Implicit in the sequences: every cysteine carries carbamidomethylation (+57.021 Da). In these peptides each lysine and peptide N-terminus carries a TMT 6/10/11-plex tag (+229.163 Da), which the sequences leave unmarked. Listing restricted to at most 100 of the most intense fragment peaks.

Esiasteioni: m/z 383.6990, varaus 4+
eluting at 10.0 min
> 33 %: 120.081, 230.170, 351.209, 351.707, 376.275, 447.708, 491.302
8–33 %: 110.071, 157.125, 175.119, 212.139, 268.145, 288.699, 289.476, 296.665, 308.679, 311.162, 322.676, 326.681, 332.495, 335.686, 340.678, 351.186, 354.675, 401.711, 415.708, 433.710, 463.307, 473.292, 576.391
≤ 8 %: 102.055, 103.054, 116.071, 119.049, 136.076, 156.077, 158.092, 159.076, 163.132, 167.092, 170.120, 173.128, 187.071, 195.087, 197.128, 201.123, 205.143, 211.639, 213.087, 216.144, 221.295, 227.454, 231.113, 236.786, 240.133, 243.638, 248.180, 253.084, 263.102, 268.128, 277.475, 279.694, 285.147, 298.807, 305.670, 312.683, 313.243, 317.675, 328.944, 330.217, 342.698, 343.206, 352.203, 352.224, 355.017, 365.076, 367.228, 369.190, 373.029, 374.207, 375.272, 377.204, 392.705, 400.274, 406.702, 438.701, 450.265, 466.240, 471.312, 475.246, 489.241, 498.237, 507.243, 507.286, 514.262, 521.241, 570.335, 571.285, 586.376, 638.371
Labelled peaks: 376.275 = y1 +K; 491.302 = y2 +D; 638.371 = y3 +F; 377.204 = b1 +M(+15.99); 514.262 = b2 +H; 571.285 = b3 +G; 354.675 = b4^2 +H; 236.786 = b4^3; 447.708 = b6^2 +GE; 298.807 = b6^3; 521.241 = b7^2 +F; 473.292 = y2-H2O; 450.265 = b2-CH4SO; 507.286 = b3-CH4SO; 438.701 = b6-H2O^2; 102.055 = imm(E); 110.071 = imm(H); 120.081 = imm(F); 230.170 = whole tag
Putative IDs: {"M(+15.99)HGHGEFDK": "99%"}
Modified residues: oxidation on M1 | Monoisotopic mass: 1530.7655 Da | Backbone bonds with an ion: 7 of 8 | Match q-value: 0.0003 | Neutral mass: 1530.767 Da | Order taken from the database: G5-E6

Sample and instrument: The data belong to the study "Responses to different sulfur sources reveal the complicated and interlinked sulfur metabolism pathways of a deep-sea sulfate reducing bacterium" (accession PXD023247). This one is from Oceanidesulfovibrio marinus. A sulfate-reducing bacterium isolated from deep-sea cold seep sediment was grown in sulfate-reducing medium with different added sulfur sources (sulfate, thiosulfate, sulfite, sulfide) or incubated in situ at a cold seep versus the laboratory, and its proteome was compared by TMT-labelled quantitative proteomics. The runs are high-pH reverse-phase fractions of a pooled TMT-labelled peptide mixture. Recorded for this sample: run type: fraction series; strain: CS1; material: cells. Protease used: trypsin. Acquisition: HCD on Q Exactive Plus.